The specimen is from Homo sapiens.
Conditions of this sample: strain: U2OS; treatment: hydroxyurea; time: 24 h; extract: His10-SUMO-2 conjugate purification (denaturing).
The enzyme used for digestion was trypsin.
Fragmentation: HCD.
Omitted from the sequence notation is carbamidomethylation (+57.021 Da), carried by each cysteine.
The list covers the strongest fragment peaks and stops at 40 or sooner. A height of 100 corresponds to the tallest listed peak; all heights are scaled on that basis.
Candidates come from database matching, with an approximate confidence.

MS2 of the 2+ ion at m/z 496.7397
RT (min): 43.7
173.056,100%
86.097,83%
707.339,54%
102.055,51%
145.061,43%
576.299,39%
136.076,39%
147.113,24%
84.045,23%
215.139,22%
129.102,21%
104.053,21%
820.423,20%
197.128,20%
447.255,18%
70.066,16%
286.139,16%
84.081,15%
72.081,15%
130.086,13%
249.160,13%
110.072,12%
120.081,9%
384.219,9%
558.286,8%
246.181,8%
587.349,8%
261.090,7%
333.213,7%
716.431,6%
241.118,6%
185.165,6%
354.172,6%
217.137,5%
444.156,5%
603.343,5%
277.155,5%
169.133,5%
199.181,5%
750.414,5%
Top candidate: [+43.0058]-EIMENSVK (secure)
Molecular formula: C40H69N11O16S
Explained intensity: 75%
Backbone bonds with an ion: 7 of 7
Measured neutral mass: 991.465 Da
Order not fixed by the main ion series: none
Matched peaks:
mz,ion
72.081,imm(V)
84.045,imm(E-H2O)
84.081,imm(K-NH3)
86.097,imm(L/I)
102.055,imm(E)
104.053,imm(M)
129.102,y1-H2O
130.086,y1-NH3
145.061,a1
147.113,y1
173.056,b1
246.181,y2
261.090,int ME
286.139,b2
333.213,y3
354.172,y6++
447.255,y4
558.286,y5-H2O
576.299,y5
707.339,y6
820.423,y7